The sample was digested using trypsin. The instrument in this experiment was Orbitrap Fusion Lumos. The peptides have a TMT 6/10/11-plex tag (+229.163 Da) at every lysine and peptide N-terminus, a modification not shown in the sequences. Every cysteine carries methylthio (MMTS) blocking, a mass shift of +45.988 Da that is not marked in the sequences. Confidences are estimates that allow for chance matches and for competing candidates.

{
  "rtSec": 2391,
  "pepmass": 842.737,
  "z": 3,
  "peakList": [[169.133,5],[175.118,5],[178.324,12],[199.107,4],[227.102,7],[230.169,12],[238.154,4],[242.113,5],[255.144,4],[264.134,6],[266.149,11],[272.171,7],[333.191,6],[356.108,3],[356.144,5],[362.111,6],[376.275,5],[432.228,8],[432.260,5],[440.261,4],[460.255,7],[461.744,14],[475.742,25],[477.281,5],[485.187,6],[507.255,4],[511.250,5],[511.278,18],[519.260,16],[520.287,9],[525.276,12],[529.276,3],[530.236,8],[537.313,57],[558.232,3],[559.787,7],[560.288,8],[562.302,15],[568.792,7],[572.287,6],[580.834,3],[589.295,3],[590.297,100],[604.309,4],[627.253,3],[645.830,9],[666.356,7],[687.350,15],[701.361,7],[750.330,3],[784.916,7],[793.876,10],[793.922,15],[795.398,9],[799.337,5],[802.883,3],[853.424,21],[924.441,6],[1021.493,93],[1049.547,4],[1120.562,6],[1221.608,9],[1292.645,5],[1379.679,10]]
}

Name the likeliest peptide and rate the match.
SDSAPPS(+79.97)PVSATVPEEEPPAPR
Confidence in the match: 99%

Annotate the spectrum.
175.118 y1 | 199.107 internal-PE-CO | 227.102 internal-PE | 230.169 cleaved tag | 255.144 y2-NH3 | 266.149 internal-APP | 272.171 y2 | 356.144 internal-PEE | 362.111 internal-PPS(+79.97) | 432.228 b2 | 440.261 y4 | 485.187 internal-PEEE | 511.250 y9^2 | 519.260 b3 | 520.287 y5-NH3 | 537.313 y5 | 558.232 internal-PPS(+79.97)PV | 562.302 a4 | 572.287 b4-H2O | 590.297 b4 | 666.356 y6 | 687.350 b5 | 795.398 y7 | 853.424 b7-H3PO4 | 924.441 y8 | 1021.493 y9 | 1049.547 b9-H3PO4 | 1120.562 y10 | 1221.608 y11 | 1292.645 y12 | 1379.679 y13

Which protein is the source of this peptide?
Junctophilin-2 (Jph2, Q9ET78), residues 591 to 612.

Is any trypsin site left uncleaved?
None present.

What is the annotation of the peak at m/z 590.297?
mz=590.297; ion=b4; description=the first 4 residues (SDSA), charge 1+